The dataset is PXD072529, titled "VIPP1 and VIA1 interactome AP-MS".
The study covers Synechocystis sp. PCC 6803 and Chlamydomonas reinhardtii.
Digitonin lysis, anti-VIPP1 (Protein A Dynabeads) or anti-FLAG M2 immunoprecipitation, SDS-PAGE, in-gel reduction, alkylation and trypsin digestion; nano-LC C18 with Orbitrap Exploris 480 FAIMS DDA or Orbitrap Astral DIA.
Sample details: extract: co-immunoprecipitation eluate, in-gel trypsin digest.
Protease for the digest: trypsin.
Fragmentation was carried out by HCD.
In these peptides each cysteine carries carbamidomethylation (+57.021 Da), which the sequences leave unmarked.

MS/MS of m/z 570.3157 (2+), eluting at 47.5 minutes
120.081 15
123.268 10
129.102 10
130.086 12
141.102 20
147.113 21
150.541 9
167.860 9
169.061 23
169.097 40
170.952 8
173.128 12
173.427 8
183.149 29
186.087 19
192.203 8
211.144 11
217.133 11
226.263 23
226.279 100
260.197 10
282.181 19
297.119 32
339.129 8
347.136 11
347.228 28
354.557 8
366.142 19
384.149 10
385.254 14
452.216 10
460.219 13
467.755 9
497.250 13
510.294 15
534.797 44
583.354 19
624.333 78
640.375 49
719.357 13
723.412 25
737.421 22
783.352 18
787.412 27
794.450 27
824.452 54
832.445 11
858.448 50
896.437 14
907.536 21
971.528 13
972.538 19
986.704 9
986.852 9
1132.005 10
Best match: APLAM[+15.9949]GPTPLR - confident, 99%
Modified residues: oxidation on M5; Molecular formula: C50H86N14O14S; Theoretical neutral mass: 1138.6169 Da; Mass error: -0.0 ppm; Share of listed intensity explained: 32%; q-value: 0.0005; From protein: Kinesin motor domain-containing protein (CHLRE_13g588600v5, A0A2K3D0X3); Protein positions: 910-920; Neutral mass: 1138.617 Da; Stretches of unproven order: P7-T8, P9-R11
Marked peaks: a2 141.10, b2 169.10, b3 282.18, y3 385.25, y10(2+) 534.80, y5 583.35, y6 640.38, y7-CH4SO 723.41, y7 787.41, y8-CH4SO 794.45, y8 858.45, y9-CH4SO 907.54, y9 971.53